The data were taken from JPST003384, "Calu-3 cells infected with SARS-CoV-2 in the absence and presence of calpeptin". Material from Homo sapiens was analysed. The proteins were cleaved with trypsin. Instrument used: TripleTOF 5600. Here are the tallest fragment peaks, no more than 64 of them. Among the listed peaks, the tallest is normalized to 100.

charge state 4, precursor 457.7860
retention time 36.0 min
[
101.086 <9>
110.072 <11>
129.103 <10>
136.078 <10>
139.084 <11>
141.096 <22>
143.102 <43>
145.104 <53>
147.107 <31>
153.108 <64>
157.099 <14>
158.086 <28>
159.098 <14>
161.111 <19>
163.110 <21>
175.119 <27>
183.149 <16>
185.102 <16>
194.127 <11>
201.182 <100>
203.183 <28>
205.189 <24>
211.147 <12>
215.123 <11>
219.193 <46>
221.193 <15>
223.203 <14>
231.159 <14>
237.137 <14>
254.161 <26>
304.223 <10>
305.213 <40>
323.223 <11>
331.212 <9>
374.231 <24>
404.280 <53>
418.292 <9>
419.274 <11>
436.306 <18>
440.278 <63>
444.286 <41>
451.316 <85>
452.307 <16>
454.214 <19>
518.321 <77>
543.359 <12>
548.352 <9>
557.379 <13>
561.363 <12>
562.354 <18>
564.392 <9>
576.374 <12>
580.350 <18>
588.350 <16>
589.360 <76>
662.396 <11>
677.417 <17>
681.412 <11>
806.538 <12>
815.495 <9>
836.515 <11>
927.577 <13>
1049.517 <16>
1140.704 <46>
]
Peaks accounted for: 305.213: tag ion, 404.280: b1, 444.286: y5²⁺, 451.316: y1, 518.321: b2, 561.363: a3, 562.354: y2-H2O, 576.374: b8²⁺, 580.350: y2, 589.360: b3, 677.417: y3, 1140.704: y7
First choice: [iTRAQ8plex]-VNAVPRPIPEK[iTRAQ8plex] (confident)
Modifications: an iTRAQ 8-plex tag on the N-terminus and an iTRAQ 8-plex tag on K11
Molecular formula: C69[13C]14H142N22[15N]2O21
Theoretical neutral mass: 1827.1192 Da
Backbone bonds with an ion: 8 of 10
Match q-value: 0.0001
From protein: Transmembrane 9 superfamily member 3 (TM9SF3, Q9HD45)
Taxon: Homo sapiens
Precursor neutral mass: 1827.115 Da
Residues whose order the peaks leave open: P5-R6, P7-I8